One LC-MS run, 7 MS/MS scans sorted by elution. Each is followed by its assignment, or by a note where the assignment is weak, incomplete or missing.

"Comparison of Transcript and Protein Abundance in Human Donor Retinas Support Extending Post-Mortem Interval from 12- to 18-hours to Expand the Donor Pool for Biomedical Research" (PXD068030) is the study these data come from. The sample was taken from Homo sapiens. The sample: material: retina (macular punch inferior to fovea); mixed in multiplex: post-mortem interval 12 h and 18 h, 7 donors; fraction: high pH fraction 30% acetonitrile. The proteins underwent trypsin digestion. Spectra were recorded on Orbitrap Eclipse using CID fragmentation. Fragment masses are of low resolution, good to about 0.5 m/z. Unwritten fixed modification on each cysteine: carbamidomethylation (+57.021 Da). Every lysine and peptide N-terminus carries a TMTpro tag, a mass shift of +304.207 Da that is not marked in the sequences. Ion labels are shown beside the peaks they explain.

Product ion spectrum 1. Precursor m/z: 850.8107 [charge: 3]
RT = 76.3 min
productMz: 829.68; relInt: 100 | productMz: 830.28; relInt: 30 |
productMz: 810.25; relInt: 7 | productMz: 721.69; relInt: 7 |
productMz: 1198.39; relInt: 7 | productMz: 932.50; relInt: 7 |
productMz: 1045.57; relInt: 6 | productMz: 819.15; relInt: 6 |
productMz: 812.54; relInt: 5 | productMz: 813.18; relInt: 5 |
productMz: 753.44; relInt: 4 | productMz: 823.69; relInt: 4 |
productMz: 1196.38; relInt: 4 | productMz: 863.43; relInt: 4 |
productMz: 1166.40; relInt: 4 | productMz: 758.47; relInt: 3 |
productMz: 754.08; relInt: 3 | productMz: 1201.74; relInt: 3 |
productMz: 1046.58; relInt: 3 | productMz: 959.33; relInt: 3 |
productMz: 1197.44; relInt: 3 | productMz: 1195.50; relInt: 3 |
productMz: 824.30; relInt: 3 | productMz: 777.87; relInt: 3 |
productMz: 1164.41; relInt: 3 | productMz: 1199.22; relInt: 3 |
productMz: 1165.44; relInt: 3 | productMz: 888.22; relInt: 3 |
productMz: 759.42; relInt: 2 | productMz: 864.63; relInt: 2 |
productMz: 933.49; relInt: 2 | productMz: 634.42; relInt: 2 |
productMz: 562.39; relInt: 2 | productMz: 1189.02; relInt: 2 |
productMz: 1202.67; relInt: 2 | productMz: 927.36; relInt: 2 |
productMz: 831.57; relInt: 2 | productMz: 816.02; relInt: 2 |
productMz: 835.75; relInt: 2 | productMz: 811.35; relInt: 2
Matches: unidentified

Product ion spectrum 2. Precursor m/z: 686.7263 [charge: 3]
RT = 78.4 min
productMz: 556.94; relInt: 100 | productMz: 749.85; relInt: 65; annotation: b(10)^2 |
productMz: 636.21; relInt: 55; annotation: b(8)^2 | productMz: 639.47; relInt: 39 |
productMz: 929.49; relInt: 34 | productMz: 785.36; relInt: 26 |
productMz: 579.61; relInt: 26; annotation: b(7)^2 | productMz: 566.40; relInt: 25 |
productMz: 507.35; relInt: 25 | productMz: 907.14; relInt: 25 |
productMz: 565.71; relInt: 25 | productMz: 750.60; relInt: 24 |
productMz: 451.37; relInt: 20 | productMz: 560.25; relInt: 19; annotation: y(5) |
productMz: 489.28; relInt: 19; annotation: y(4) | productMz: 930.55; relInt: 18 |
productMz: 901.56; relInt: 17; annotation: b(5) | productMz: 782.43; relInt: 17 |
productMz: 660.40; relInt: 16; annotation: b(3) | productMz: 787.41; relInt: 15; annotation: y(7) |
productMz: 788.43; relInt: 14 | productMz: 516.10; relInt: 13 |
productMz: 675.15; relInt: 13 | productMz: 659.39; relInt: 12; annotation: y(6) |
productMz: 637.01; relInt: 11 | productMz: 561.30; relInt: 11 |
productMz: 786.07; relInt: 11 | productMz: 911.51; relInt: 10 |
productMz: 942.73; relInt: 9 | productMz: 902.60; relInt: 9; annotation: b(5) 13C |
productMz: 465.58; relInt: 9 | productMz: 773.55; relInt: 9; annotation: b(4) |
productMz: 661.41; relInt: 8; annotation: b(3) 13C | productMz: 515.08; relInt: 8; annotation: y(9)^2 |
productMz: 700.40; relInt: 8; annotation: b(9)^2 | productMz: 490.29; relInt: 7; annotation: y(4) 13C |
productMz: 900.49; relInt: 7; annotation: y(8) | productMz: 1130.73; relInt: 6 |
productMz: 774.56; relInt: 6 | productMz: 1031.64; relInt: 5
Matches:
  LEILQQQLQVANEAR at M+1 [0.90]
PTMs: only the fixed ones; Calculated mass: 2056.1601 Da; Bonds covered: 9 of 14

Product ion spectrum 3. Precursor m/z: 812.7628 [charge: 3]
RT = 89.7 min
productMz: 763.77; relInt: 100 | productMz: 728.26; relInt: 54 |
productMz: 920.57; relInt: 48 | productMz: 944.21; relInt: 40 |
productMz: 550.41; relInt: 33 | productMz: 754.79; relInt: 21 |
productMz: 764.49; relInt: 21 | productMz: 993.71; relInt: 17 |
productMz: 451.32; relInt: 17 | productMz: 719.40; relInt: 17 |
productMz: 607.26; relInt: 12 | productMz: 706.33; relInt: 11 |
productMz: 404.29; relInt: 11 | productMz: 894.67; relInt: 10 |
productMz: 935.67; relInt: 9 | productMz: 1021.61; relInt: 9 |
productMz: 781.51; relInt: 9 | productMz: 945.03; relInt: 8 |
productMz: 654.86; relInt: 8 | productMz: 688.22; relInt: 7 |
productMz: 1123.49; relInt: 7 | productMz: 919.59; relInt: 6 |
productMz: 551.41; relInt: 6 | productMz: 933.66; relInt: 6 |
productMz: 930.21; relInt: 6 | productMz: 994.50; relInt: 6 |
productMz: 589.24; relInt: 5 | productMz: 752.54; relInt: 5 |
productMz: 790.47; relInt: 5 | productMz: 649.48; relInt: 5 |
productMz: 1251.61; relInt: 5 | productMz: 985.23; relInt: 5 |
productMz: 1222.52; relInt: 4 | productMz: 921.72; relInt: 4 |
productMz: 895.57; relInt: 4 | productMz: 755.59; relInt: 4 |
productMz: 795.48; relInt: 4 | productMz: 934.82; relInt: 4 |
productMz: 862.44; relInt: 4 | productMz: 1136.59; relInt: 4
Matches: no peptide assigned

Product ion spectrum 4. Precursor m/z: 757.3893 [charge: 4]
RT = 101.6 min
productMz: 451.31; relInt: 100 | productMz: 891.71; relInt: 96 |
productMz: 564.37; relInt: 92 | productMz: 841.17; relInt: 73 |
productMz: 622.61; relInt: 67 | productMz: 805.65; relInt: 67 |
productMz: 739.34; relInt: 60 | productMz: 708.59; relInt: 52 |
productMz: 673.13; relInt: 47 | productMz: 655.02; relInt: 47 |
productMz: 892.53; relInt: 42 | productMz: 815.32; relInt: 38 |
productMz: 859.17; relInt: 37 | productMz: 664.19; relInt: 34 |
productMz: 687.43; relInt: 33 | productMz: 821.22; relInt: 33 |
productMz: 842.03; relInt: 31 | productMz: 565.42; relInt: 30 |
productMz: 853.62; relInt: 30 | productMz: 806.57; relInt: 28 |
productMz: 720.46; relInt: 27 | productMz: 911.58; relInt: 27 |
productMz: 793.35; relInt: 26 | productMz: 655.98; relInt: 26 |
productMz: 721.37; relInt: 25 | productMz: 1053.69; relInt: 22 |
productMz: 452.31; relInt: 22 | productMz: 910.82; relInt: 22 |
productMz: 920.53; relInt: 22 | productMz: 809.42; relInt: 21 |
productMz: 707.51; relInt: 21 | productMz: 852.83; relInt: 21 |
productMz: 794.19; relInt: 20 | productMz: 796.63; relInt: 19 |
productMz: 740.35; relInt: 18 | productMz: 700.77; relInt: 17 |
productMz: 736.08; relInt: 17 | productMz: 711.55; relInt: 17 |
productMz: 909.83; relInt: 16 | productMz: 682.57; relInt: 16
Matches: unassigned

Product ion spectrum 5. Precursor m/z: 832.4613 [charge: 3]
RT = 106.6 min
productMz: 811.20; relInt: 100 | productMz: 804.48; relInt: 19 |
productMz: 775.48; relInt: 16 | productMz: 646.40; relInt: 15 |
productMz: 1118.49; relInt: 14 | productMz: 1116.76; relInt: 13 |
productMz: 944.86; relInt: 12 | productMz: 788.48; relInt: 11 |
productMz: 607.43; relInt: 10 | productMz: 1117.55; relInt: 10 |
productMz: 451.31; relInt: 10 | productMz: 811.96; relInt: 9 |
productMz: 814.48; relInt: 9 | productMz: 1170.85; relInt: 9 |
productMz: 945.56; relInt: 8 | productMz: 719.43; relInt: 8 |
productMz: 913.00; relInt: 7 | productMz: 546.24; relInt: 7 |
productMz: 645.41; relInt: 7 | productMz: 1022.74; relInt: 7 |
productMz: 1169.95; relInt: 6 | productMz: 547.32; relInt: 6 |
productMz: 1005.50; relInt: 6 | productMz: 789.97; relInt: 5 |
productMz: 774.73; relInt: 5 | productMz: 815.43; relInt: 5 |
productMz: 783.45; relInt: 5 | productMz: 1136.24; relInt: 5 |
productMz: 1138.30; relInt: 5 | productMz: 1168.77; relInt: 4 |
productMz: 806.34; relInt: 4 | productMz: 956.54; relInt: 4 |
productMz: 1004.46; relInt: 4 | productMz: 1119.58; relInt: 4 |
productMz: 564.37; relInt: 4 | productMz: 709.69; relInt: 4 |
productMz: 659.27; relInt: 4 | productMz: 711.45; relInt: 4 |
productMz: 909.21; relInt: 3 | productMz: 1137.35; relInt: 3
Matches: not identified

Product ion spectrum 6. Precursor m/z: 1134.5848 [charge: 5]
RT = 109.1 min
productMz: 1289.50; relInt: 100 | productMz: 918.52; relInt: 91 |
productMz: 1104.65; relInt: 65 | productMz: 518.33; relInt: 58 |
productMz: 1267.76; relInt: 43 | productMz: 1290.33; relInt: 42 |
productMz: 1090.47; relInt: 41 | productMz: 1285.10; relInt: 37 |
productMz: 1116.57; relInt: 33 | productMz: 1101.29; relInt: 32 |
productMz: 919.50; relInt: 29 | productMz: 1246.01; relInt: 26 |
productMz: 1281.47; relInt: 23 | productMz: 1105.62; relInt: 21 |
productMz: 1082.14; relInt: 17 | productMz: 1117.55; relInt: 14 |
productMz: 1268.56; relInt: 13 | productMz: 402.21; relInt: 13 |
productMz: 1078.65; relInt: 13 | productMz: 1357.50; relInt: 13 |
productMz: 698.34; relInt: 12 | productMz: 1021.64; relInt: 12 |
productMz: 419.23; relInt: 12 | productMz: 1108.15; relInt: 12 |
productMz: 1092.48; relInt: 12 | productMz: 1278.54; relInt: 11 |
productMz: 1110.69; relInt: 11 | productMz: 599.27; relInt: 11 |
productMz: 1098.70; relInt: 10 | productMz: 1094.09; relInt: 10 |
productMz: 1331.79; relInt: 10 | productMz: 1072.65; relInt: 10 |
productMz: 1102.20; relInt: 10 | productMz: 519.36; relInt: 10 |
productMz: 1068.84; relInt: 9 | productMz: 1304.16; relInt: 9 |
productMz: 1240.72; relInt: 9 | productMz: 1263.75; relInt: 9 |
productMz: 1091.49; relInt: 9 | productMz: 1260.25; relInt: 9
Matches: not identified

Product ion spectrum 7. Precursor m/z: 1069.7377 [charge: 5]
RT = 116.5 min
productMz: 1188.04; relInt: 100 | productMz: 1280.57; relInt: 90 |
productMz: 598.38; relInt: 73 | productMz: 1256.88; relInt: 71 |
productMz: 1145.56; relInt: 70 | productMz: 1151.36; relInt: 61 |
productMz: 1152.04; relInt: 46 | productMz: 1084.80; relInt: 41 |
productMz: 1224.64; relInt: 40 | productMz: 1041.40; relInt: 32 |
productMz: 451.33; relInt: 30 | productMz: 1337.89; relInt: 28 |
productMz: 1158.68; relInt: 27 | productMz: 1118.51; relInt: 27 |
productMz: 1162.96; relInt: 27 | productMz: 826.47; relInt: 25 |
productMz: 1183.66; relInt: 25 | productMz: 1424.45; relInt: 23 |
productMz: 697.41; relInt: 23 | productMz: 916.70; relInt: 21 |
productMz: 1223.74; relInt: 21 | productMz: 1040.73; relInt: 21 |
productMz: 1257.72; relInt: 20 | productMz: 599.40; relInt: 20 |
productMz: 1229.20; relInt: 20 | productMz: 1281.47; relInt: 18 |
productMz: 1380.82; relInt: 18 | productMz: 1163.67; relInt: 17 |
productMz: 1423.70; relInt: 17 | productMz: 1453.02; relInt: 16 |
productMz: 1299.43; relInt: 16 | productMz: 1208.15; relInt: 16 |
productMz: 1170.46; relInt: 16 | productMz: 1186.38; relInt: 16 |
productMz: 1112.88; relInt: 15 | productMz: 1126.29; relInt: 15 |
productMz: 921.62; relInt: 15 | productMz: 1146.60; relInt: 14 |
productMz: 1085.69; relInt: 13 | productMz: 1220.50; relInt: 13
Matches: unassigned